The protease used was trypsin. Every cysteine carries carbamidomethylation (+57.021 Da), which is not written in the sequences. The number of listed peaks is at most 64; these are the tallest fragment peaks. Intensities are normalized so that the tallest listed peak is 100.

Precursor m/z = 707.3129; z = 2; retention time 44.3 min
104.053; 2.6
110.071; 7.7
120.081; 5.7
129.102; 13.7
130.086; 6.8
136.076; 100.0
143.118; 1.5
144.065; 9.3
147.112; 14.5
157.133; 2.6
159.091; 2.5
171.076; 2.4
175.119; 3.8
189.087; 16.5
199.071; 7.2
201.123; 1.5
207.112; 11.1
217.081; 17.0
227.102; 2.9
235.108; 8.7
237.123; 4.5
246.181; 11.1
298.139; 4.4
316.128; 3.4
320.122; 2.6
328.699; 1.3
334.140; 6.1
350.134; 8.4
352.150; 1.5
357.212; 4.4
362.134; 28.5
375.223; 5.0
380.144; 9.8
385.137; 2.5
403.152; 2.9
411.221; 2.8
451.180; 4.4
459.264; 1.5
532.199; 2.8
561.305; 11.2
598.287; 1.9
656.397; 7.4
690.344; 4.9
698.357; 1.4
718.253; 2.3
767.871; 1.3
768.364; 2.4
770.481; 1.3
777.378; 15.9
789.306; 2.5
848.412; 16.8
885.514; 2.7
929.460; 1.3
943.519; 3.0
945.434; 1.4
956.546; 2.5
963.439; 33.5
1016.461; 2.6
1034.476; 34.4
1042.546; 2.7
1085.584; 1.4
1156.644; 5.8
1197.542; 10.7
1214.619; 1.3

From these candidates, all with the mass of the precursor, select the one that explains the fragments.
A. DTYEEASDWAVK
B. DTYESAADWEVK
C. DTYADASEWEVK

DTYADASEWEVK, candidate C. Matched b and y ions per candidate: 6 for A, 8 for B and 13 for C.

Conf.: 99%
Annotation: imm(Y) = 136.076 | y9 = 1034.476 | y8 = 963.439 | b3-H2O = 362.134 | b2 = 217.081 | y7 = 848.412 | a2 = 189.087 | y6 = 777.378 | y1 = 147.112 | y1-H2O = 129.102 | y4 = 561.305 | y2 = 246.181 | YA-CO internal = 207.112 | y10 = 1197.542 | b3 = 380.144 | YA internal = 235.108 | YAD internal = 350.134 | b2-H2O = 199.071 | y1-NH3 = 130.086 | y3 = 375.223 | y5 = 690.344 | y3-H2O = 357.212 | b4 = 451.180 | EW internal = 316.128 | SEWE internal = 532.199 | y9-H2O = 1016.461 | imm(W) = 159.091 | a3 = 352.150 | y8-H2O = 945.434